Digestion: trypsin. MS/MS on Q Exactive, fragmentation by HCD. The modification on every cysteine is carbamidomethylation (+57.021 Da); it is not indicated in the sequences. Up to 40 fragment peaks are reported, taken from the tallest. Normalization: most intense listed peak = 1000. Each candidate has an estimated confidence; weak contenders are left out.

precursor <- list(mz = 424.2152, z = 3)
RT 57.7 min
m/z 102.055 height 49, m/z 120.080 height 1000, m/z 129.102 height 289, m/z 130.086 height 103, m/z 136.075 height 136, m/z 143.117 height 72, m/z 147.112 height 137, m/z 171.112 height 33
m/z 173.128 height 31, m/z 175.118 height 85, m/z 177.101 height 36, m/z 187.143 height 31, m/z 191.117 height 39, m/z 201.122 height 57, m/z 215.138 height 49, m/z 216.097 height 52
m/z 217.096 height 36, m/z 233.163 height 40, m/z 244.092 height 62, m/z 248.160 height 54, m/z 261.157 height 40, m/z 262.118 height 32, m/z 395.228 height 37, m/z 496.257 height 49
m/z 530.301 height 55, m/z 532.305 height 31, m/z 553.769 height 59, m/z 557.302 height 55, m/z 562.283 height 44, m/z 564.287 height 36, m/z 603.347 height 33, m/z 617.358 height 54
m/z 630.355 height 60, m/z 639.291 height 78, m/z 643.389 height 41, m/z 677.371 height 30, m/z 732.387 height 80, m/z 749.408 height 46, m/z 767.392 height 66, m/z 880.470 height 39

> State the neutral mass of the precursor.
1269.624 Da [(m/z − 1.00728) × 3].

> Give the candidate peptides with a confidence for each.
FNEIKDEFTK (99%)

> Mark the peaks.
y1 147.112, y2 248.160, y3 395.228, y5 639.291, y6 767.392, y7 880.470, y9^2 562.283, b2 262.118, y1-H2O 129.102, y1-NH3 130.086, y8-H2O^2 496.257, NE-CO internal 216.097, NE internal 244.092, E immonium 102.055, F immonium 120.080

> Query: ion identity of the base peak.
m/z 120.080 = F immonium; the immonium ion of phenylalanine.

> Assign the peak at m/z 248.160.
m/z 248.160 is labelled y2, which refers to the last 2 residues (TK), charge 1+.

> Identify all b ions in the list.
b2.

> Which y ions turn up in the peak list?
y1, y2, y3, y5, y6, y7 and y9.